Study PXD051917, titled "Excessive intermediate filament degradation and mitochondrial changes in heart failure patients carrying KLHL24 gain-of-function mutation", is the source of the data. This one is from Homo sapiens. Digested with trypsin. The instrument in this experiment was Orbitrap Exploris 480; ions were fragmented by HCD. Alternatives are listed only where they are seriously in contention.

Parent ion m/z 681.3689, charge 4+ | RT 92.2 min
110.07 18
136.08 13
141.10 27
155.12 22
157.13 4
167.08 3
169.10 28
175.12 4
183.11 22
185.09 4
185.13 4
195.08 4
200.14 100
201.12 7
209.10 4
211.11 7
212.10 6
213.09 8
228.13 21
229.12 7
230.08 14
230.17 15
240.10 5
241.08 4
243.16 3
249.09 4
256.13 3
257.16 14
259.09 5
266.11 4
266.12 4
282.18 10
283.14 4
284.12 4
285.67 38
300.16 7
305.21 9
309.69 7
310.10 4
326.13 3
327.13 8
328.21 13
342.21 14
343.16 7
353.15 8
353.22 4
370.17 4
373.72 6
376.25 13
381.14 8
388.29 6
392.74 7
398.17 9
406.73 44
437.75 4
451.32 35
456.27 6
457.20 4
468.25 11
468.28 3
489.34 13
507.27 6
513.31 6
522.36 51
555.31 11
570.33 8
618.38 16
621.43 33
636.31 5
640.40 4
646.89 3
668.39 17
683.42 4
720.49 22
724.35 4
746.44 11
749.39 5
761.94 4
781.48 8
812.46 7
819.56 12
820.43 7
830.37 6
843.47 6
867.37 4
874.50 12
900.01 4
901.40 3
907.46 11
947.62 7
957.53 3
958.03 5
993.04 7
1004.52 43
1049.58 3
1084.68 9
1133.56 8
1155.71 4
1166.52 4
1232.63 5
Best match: NIDNPALADIYTEHAHQVVVAK[TMTpro]
Confidence: 0.99
Mods: a TMTpro tag on K22
Molecular formula: C115[13C]7H193N31[15N]2O37
Theoretical neutral mass: 2721.4411 Da
Share of listed intensity explained: 41%
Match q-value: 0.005
Protein: WD repeat-containing protein 1 (WDR1, O75083)
Fragment assignments: 110.07 (H immonium); 136.08 (Y immonium); 200.14 (a2); 211.11 (b2-17); 228.13 (b2); 282.18 (internal PAL); 283.14 (internal NPA); 300.16 (internal LAD); 305.21 (tag ion); 326.13 (b3-17); 327.13 (internal DNP); 343.16 (b3); 353.22 (internal PALA); 398.17 (internal DNPA); 451.32 (y1); 457.20 (b4); 468.25 (internal PALAD); 522.36 (y2); 621.43 (y3); 646.89 (y9^2); 720.49 (y4); 761.94 (y11^2); 819.56 (y5); 843.47 (y12^2); 900.01 (y13^2); 947.62 (y6); 957.53 (y14^2); 958.03 (y14^2 13C); 993.04 (y15^2); 1049.58 (y16^2); 1084.68 (y7); 1155.71 (y8)